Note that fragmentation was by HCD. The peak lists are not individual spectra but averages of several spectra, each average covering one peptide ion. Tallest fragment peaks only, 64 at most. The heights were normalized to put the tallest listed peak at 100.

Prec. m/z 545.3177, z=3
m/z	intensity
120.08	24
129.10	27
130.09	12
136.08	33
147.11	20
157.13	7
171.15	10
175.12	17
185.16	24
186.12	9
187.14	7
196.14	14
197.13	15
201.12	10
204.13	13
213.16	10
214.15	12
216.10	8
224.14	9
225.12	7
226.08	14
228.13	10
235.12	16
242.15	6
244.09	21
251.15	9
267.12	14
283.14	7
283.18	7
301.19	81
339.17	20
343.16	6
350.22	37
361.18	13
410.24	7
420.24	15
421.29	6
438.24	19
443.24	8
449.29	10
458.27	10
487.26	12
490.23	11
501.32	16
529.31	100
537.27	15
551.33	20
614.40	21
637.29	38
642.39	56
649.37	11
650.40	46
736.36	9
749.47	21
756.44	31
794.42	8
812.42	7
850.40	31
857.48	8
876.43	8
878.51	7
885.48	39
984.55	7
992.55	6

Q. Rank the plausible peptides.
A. RISTAINEVVLHPGK
Probability: 0.99

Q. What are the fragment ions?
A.
| m/z | ion |
|---|---|
| 129.10 | y1-H2O |
| 130.09 | y1-NH3 |
| 147.11 | y1 |
| 185.16 | internal VL-CO |
| 186.12 | y2-H2O |
| 201.12 | internal IS |
| 204.13 | y2 |
| 213.16 | internal VL |
| 216.10 | internal NE-CO |
| 226.08 | internal NE-H2O |
| 228.13 | internal IN |
| 235.12 | internal HP |
| 244.09 | internal NE |
| 251.15 | internal LH |
| 283.18 | y3-H2O |
| 301.19 | y3 |
| 343.16 | internal NEV |
| 350.22 | internal VLH |
| 420.24 | y4-H2O |
| 438.24 | y4 |
| 443.24 | b8²⁺ |
| 449.29 | internal VVLH |
| 458.27 | b4 |
| 501.32 | a5 |
| 529.31 | b5 |
| 551.33 | y5 |
| 614.40 | a6 |
| 642.39 | b6 |
| 650.40 | y6 |
| 749.47 | y7 |
| 756.44 | b7 |
| 857.48 | a8 |
| 878.51 | y8 |
| 885.48 | b8 |
| 984.55 | b9 |
| 992.55 | y9 |

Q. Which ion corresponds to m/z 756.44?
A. Assignment for m/z 756.44: b7, i.e. the first 7 residues (RISTAIN), charge 1+.

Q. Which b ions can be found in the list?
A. b4, b5, b6, b7, b8 and b9.